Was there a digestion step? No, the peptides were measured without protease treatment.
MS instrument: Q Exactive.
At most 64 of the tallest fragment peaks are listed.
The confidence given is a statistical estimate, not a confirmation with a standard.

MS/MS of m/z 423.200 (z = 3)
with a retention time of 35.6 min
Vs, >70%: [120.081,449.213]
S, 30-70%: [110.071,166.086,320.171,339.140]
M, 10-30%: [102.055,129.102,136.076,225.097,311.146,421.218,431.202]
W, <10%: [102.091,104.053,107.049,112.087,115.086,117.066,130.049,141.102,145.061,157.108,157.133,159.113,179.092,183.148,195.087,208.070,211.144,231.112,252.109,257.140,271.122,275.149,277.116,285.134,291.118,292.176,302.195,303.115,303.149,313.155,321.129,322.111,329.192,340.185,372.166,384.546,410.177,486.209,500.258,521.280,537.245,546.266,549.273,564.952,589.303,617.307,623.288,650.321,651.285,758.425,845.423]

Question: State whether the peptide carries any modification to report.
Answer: None.

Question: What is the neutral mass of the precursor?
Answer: 1266.578 Da, calculated as (m/z − 1.00728) × 3.

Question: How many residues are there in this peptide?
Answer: Residues: 10.

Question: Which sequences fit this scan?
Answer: RYEPANSHFF, almost certain

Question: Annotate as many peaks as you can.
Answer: 102.055 [E immonium], 110.071 [H immonium], 112.087 [R-NH3 immonium], 120.081 [F immonium], 136.076 [Y immonium], 166.086 [y(1)], 225.097 [internal SH], 257.140 [internal HF-CO], 285.134 [internal HF], 292.176 [a(2)], 303.149 [b(2)-NH3], 313.155 [y(2)], 320.171 [b(2)], 321.129 [internal NSH-H2O], 339.140 [internal NSH], 372.166 [internal SHF], 410.177 [internal ANSH], 421.218 [a(3)], 431.202 [b(3)-H2O], 449.213 [b(3)], 486.209 [internal NSHF], 537.245 [y(4)], 546.266 [b(4)], 617.307 [b(5)], 651.285 [y(5)]